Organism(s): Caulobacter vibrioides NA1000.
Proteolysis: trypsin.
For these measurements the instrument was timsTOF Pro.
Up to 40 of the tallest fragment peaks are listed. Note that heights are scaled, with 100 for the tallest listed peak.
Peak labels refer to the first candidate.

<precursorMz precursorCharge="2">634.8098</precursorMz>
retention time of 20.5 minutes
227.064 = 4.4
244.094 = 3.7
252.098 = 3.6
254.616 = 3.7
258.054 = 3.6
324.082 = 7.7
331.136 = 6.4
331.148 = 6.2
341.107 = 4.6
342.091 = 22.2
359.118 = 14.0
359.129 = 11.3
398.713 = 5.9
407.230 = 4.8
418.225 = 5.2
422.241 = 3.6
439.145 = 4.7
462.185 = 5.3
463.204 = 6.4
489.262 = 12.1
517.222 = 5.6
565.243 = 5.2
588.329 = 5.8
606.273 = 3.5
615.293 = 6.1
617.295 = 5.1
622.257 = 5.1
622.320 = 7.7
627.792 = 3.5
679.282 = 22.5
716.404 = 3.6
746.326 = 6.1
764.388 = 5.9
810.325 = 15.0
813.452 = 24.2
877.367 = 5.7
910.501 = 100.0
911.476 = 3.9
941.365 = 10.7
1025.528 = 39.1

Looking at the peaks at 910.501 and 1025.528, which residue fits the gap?
The interval measures 115.027 and matches aspartate (D), residue mass 115.027.

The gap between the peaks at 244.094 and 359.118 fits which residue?
The observed gap, 115.024, agrees with the residue mass of aspartate (D), 115.027.

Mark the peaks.
418.225 y4+ | 489.262 y5+ +A | 588.329 y6+ +V | 716.404 y7+ +Q | 813.452 y8+ +P | 407.230 y8++ | 910.501 y9+ +P | 1025.528 y10+ +D | 244.094 b2+ +DQ | 359.118 b3+ +D | 398.713 y8-NH3++ | 227.064 b2-NH3+ | 341.107 b3-H2O+ | 342.091 b3-NH3+ | 439.145 b4-NH3+ | 422.241 int. PPQV | 622.320 int. PPQVAE

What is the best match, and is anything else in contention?
DQDPPQVAEAAK 0.99

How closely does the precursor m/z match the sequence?
The error is +0.5 ppm, given a calculated m/z of 634.8095.